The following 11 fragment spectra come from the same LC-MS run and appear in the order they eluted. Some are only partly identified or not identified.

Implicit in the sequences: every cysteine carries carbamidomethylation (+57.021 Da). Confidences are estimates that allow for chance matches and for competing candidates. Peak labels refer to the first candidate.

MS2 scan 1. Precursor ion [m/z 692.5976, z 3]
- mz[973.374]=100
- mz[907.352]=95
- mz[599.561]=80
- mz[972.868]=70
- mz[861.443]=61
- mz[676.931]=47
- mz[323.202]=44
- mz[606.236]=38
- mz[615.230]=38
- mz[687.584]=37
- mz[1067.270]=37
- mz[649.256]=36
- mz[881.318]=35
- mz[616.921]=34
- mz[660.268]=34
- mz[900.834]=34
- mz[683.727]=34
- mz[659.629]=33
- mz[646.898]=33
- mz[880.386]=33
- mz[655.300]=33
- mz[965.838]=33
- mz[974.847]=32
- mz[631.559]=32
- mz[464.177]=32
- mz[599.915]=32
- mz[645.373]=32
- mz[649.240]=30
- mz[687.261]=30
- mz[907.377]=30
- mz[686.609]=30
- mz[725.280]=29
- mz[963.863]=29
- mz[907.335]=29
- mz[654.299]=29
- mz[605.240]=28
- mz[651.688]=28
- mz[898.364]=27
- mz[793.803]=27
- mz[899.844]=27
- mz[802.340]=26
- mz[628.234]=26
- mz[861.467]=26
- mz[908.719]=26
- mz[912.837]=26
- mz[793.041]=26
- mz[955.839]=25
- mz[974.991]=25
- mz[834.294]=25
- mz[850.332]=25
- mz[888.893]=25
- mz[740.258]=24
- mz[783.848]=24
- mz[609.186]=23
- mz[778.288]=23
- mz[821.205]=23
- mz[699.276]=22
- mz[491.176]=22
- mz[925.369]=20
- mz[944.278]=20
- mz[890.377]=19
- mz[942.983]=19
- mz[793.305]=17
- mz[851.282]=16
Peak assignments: 973.374 -> y15^2+ 13C, 907.352 -> y14^2+, 972.868 -> y15^2+, 861.443 -> y7, 645.373 -> y5, 963.863 -> y15-H2O^2+, 605.240 -> y14^3+, 651.688 -> b10^2+, 793.803 -> y11^2+ 13C, 628.234 -> b6, 850.332 -> y13^2+, 491.176 -> b5, 793.305 -> y11^2+, 851.282 -> b13^2+
Assignment: MMNGGHY(+79.97)TY(+79.97)SENRVEK, probability 0.98

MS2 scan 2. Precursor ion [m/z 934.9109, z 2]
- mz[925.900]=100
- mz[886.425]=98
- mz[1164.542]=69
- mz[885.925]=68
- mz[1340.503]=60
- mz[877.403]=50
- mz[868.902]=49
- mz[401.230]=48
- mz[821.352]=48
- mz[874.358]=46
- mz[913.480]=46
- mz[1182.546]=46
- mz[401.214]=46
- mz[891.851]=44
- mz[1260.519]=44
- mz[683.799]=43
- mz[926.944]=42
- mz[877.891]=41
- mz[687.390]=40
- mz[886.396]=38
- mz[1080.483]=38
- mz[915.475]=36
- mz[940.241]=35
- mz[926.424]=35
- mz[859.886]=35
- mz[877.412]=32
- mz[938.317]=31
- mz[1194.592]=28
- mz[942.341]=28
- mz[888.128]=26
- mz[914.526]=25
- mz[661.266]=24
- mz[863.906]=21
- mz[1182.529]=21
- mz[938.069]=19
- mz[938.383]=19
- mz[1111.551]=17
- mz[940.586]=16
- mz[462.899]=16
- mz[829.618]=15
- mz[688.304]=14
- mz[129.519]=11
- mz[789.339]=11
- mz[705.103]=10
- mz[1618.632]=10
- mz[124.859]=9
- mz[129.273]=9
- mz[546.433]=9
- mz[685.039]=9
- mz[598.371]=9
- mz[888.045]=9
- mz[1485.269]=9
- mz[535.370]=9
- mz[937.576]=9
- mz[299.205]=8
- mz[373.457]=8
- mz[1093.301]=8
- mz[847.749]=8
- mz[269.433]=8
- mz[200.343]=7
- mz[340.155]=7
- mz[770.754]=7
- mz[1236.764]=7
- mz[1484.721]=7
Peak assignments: 925.900 -> parent-H2O^2+, 886.425 -> parent-H3PO4^2+ 13C, 885.925 -> parent-H3PO4^2+, 1340.503 -> b12, 877.403 -> y15^2+, 868.902 -> y15-NH3^2+, 913.480 -> y8, 401.214 -> y3, 687.390 -> y6, 1080.483 -> y9, 938.317 -> b8-H2O, 688.304 -> b6, 789.339 -> b7, 340.155 -> b3-NH3
Assignment: DIQMAETS(+79.97)PEGTKPER, probability 0.85; else another sequence or form, probability 0.15

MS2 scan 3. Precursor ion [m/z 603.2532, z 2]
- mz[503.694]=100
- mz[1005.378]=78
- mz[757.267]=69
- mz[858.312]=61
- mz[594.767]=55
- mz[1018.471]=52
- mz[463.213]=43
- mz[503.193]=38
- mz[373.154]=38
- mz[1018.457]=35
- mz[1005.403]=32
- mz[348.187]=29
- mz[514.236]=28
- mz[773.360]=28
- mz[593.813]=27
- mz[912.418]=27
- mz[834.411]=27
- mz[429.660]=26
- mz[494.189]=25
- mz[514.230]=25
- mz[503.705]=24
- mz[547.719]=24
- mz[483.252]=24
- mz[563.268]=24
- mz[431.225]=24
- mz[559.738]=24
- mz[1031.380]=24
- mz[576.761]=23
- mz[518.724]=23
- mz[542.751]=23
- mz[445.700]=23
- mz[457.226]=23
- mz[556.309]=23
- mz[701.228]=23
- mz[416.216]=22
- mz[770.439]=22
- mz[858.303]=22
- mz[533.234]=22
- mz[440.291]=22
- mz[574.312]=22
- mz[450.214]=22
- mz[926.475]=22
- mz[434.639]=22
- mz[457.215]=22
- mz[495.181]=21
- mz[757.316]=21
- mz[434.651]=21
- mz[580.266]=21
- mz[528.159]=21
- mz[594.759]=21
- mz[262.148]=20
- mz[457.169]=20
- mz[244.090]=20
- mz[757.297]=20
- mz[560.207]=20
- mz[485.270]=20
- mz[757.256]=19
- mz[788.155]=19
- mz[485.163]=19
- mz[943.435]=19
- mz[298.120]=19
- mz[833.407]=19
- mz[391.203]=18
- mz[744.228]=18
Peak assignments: 1005.378 -> y7, 757.267 -> y5, 858.312 -> y6, 503.193 -> y7^2+, 348.187 -> b3, 514.236 -> y4, 429.660 -> y6^2+, 494.189 -> y7-H2O^2+, 431.225 -> b4-H2O, 559.738 -> y8^2+, 1031.380 -> b8, 262.148 -> y2
Assignment: SLFTY(+79.97)HDSR, probability 0.99

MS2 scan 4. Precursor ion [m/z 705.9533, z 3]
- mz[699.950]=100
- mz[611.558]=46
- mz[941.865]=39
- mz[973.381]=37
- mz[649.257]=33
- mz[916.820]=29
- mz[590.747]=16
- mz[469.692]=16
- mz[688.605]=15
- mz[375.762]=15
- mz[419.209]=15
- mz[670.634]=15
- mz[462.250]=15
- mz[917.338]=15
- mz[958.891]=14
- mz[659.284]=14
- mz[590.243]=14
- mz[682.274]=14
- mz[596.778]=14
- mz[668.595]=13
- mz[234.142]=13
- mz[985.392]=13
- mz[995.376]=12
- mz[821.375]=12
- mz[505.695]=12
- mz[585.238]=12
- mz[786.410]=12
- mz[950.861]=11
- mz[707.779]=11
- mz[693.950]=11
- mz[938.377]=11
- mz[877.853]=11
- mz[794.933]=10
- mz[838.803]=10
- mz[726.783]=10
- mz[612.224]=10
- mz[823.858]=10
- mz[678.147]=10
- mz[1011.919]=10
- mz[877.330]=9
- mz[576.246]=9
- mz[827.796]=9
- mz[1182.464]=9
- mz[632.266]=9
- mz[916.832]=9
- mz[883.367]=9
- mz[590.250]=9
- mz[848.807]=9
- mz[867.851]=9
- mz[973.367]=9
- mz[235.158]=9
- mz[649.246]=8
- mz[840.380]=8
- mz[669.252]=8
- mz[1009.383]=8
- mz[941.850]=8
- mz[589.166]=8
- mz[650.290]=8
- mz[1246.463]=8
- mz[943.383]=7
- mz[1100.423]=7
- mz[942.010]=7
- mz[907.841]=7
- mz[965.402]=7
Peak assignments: 699.950 -> parent-H2O^3+, 611.558 -> y13^3+, 941.865 -> b14^2+, 973.381 -> y14^2+, 590.747 -> b9^2+ 13C, 462.250 -> y4, 917.338 -> y13^2+ 13C, 590.243 -> b9^2+, 682.274 -> y15^3+, 234.142 -> y2, 985.392 -> b15^2+, 726.783 -> y11^2+, 877.330 -> b13^2+, 827.796 -> b12^2+, 632.266 -> b10-NH3^2+, 916.832 -> y13^2+, 649.246 -> y14^3+, 907.841 -> y13-H2O^2+
Assignment: AVIHY(+79.97)RDDETMY(+79.97)VESK, probability 0.90; else AVIHY(+79.97)RDDET(+79.97)MYVESK, probability 0.10
The fragments leave the site open.

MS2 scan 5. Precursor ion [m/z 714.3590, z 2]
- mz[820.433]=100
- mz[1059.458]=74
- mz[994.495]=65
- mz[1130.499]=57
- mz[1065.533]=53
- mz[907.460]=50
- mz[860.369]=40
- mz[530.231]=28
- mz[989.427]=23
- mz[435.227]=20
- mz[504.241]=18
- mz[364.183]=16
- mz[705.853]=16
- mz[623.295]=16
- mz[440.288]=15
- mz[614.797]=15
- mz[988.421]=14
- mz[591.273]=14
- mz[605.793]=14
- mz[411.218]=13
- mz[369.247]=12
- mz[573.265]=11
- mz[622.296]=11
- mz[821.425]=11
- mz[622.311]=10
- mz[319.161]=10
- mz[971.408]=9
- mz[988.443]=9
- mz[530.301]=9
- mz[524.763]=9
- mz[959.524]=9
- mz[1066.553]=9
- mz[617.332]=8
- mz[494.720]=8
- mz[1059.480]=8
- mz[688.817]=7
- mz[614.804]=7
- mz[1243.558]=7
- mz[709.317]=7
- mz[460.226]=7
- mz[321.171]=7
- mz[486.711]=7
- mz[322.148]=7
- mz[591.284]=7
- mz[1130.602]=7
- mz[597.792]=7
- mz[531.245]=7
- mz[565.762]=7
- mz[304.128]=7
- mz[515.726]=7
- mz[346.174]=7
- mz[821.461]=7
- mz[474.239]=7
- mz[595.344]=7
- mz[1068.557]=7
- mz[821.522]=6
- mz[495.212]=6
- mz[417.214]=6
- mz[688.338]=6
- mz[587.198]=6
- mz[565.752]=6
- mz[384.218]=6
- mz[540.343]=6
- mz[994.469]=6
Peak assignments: 1059.458 -> y9, 1130.499 -> y10, 860.369 -> y7, 530.231 -> y9^2+, 705.853 -> parent-NH3^2+, 440.288 -> b5, 988.421 -> y8, 369.247 -> b4, 622.296 -> y11^2+, 971.408 -> y8-NH3, 530.301 -> y5, 617.332 -> y6, 494.720 -> y8^2+, 565.752 -> y10^2+
Assignment: ALIAAQY(+79.97)SGAQVR, probability 0.99

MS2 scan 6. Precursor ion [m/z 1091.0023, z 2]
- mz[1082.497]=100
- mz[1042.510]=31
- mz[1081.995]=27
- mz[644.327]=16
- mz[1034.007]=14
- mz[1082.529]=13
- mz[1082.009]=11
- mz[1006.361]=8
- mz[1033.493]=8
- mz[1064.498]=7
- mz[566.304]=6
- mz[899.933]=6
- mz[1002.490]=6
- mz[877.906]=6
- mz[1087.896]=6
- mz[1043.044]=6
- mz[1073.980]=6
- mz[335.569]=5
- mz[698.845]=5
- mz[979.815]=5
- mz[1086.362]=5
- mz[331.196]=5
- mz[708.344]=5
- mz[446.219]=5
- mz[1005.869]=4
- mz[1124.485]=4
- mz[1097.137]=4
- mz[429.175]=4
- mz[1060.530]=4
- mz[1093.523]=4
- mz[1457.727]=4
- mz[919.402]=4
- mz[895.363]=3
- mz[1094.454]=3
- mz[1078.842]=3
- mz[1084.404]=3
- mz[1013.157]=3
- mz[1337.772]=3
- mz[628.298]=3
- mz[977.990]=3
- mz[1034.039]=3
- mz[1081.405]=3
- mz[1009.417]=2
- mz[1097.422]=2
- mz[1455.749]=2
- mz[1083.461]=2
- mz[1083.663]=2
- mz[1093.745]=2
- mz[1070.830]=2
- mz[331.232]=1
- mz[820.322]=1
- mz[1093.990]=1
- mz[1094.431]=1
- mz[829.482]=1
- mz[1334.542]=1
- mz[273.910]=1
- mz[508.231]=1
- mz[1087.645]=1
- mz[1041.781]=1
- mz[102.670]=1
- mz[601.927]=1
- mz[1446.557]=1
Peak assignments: 1082.497 -> parent-NH3^2+, 1042.510 -> y10-NH3, 1081.995 -> parent-H2O^2+, 644.327 -> y6, 331.196 -> y3, 446.219 -> y4, 628.298 -> b6-H3PO4, 1009.417 -> b19-NH3^2+, 1455.749 -> y14, 1334.542 -> b12-H2O
Assignment: ESTQLS(+79.97)PADLTEGKPTDPSK, probability 0.45; else ES(+79.97)TQLSPADLTEGKPTDPSK, probability 0.05; else another sequence or form, probability 0.50
The fragments leave the site open.

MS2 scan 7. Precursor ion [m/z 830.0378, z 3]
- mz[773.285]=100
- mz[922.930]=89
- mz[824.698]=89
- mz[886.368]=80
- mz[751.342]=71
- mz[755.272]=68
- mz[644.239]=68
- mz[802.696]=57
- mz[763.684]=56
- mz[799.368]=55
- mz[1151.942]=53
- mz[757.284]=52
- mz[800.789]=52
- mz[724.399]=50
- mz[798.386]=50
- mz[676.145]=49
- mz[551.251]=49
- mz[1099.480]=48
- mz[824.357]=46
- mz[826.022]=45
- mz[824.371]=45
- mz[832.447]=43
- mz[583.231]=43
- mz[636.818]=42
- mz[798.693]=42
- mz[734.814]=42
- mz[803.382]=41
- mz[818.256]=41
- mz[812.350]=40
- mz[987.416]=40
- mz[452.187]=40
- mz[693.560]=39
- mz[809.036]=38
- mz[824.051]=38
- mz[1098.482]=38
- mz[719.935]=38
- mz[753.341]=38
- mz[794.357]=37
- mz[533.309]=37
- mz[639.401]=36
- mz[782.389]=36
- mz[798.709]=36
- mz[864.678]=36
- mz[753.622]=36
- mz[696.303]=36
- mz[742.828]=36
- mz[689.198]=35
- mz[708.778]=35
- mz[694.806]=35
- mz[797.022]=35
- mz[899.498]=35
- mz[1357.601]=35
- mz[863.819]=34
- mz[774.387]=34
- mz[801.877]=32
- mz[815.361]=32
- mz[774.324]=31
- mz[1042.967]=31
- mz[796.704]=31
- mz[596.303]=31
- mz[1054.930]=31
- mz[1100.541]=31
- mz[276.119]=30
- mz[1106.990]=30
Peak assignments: 773.285 -> y5, 922.930 -> b15^2+, 824.698 -> parent-NH3^3+ 13C, 886.368 -> y6, 751.342 -> b12^2+, 755.272 -> y5-H2O, 644.239 -> y4, 824.357 -> parent-NH3^3+, 734.814 -> y11-NH3^2+, 987.416 -> y7, 1098.482 -> y17-NH3^2+, 742.828 -> b12-NH3^2+, 694.806 -> b11^2+, 1357.601 -> y10, 1042.967 -> y16^2+, 596.303 -> internal-PQEQL, 1106.990 -> y17^2+
Assignment: M(+15.99)QQENMKPQEQLTLEPY(+79.97)ER, probability 0.85; else another sequence or form, probability 0.15

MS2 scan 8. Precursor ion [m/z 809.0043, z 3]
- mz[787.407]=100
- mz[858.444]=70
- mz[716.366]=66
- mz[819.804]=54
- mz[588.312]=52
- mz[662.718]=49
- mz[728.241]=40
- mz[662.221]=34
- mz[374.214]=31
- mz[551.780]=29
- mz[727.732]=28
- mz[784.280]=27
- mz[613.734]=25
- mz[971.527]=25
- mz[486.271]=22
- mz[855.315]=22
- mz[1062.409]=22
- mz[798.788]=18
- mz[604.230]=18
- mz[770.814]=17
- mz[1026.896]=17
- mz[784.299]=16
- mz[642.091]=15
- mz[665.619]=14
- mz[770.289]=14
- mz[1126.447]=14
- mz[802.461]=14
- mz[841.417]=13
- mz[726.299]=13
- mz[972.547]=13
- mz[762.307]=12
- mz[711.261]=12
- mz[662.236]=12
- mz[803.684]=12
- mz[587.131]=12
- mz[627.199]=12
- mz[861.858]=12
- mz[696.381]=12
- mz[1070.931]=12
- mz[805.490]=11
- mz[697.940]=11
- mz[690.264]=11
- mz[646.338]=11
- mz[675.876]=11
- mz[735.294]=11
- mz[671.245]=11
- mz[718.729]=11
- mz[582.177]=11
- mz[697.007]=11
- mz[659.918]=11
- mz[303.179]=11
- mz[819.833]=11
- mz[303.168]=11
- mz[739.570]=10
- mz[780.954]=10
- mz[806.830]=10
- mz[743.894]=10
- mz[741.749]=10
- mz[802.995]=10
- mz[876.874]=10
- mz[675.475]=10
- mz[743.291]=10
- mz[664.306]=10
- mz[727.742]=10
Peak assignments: 787.407 -> y7, 858.444 -> y8, 716.366 -> y6, 819.804 -> b14^2+, 588.312 -> y5, 662.718 -> b11^2+ 13C, 662.221 -> b11^2+, 374.214 -> y3, 551.780 -> y10^2+, 784.280 -> b13^2+, 971.527 -> y9, 486.271 -> y9^2+, 855.315 -> b15^2+, 770.814 -> b14-H3PO4^2+, 841.417 -> y8-NH3, 735.294 -> b13-H3PO4^2+, 718.729 -> b12-H2O^2+, 582.177 -> b9-H2O^2+, 303.179 -> y2, 802.995 -> parent-H2O^3+, 743.291 -> b7-H3PO4, 727.742 -> b12^2+
Assignment: ADRDESS(+79.97)PY(+79.97)AAMLAAQDVAQR, probability 0.65; else ADRDES(+79.97)SPY(+79.97)AAMLAAQDVAQR, probability 0.20; else another sequence or form, probability 0.15
The fragments leave the site open.

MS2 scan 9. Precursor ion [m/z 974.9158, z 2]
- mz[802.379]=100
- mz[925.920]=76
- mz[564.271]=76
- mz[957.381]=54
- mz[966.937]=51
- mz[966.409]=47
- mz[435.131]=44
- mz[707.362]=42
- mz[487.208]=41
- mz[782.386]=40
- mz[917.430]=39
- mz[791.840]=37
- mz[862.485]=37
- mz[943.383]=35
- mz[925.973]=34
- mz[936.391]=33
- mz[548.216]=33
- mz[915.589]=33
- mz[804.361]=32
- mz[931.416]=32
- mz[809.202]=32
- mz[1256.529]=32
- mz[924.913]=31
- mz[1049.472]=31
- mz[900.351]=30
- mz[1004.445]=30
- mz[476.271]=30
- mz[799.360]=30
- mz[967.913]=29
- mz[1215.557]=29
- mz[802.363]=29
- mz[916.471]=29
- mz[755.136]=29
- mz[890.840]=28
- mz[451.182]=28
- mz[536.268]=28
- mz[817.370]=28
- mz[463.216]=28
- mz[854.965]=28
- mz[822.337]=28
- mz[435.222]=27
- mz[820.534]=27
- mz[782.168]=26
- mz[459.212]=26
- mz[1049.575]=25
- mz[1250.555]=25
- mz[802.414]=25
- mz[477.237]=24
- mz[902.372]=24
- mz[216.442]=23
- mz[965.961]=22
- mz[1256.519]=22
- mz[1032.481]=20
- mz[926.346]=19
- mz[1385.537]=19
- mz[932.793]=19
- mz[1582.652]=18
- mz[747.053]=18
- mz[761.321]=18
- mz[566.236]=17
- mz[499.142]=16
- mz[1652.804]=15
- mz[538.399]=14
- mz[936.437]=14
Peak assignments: 802.379 -> y7-H3PO4, 925.920 -> parent-H3PO4^2+, 564.271 -> b5, 966.409 -> parent-NH3^2+, 791.840 -> y13-NH3^2+, 936.391 -> b8, 1049.472 -> b9, 900.351 -> y7, 476.271 -> y4, 1215.557 -> b11-H3PO4, 536.268 -> a5, 463.216 -> b4, 435.222 -> a4, 1256.519 -> y10, 1582.652 -> y13-NH3
Assignment: YADLTEDQLPS(+79.97)CESLK, probability 0.75; else YADLTEDQLPSCES(+79.97)LK, probability 0.15
The fragments leave the site open.

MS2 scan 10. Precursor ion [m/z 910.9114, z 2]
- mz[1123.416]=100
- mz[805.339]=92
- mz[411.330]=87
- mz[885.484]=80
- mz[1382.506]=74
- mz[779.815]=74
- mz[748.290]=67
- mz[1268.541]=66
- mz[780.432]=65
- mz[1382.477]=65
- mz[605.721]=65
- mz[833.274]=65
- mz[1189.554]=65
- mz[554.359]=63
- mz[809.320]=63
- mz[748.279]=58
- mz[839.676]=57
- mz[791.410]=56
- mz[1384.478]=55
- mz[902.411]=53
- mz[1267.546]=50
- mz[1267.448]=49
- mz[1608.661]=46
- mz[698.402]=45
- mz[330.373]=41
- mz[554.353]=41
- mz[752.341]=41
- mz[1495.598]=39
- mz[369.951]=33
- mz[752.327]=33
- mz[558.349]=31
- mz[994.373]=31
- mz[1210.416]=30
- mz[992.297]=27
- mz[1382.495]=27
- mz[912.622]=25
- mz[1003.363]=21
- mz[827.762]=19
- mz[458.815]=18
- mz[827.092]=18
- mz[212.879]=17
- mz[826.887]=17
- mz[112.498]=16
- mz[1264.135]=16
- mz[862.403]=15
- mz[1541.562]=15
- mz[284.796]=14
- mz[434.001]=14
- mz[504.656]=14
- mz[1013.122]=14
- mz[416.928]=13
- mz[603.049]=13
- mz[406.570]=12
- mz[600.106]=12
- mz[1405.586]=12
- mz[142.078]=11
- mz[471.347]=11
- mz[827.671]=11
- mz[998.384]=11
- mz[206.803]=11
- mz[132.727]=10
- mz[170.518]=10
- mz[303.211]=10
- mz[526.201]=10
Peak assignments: 1123.416 -> y8, 748.290 -> y12^2+, 1382.477 -> y11, 605.721 -> y9^2+, 1267.448 -> y10, 1608.661 -> y13, 698.402 -> b7, 554.353 -> b5, 994.373 -> y7, 1210.416 -> y9
Assignment: VILLDGSEY(+79.97)TCDVEK, probability 0.99

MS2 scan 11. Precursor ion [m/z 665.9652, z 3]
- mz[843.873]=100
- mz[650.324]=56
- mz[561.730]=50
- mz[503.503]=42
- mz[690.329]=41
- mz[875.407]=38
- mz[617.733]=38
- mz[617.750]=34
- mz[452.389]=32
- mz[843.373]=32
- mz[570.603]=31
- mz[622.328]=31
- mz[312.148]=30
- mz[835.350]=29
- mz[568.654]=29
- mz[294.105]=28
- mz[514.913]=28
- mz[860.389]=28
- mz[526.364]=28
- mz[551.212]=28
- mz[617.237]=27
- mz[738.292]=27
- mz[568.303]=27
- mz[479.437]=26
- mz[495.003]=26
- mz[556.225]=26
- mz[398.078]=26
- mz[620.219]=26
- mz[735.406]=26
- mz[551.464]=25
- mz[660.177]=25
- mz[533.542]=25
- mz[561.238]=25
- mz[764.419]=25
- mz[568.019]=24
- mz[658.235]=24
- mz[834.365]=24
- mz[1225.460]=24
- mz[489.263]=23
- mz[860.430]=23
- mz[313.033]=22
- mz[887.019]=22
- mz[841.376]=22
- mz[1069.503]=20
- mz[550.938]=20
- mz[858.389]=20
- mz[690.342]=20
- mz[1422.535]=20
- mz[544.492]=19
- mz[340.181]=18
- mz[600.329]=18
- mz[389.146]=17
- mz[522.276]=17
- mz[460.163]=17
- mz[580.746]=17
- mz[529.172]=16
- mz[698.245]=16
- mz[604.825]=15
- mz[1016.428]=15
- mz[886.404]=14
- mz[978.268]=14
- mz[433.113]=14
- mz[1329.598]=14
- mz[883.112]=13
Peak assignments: 650.324 -> b5, 690.329 -> y6, 875.407 -> y8, 843.373 -> y14^2+, 551.212 -> y9-NH3^2+, 617.237 -> y10^2+, 738.292 -> y12^2+, 834.365 -> y14-H2O^2+, 860.430 -> b7-H2O, 858.389 -> y8-NH3
Assignment: FYPLEIDY(+79.97)GQDEEAVK, probability 0.90

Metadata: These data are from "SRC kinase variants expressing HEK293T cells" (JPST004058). The analysed material came from Homo sapiens. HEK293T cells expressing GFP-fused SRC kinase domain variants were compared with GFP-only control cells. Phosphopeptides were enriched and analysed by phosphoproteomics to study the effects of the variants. The sample: strain: HEK293T; material: cell lysate; extract: TiO2 phosphopeptide enrichment. The peptides come from proteins digested with trypsin.